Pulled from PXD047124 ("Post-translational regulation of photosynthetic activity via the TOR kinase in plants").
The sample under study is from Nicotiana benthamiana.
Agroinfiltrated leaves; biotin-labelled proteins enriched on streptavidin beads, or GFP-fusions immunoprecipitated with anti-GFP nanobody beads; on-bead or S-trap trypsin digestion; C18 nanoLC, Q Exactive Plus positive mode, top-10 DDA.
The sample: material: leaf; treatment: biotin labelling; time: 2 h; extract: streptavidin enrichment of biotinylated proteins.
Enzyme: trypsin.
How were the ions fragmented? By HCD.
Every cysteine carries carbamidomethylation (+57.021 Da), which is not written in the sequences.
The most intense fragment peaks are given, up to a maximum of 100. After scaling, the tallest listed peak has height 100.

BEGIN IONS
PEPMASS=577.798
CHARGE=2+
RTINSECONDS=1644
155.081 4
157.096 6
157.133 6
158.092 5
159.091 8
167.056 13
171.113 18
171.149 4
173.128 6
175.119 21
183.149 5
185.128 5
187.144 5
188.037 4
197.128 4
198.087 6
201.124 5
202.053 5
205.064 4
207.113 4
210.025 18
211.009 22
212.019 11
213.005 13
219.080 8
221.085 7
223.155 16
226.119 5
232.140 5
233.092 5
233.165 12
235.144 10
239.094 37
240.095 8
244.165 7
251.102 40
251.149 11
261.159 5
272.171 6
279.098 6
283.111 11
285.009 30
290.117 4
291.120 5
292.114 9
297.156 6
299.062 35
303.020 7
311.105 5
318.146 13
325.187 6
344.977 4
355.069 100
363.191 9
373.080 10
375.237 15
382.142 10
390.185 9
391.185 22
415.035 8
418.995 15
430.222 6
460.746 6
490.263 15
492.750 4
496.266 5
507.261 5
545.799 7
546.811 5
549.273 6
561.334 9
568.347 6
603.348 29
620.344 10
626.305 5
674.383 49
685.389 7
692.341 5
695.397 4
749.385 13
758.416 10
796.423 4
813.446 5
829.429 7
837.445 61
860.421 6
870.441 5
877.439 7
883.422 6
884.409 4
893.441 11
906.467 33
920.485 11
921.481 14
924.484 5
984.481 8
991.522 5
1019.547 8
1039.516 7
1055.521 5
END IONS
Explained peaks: 837.445 y7+, 674.383 y6+, 603.348 y5+, 175.119 y1+, 171.113 b2+, 375.237 y3+, 490.263 y4+, 318.146 b3+, 920.485 y8-CH4SO+, 382.142 int AM[Oxidation]Y, 984.481 y8+, 545.799 precursor-CH4SO++, 460.746 y8-CH4SO++, 991.522 y9-CH4SO+, 1055.521 y9+, 158.092 y1-NH3+, 492.750 y8++
Best hit: VAM[Oxidation]YAIDSLR
Assignment confidence: 0.99
Chemical formula: C50H83N13O16S; Theoretical neutral mass: 1153.5801 Da; Explained intensity: 25%; Bonds covered: 8 of 9; Residues the ladder does not order: S8-L9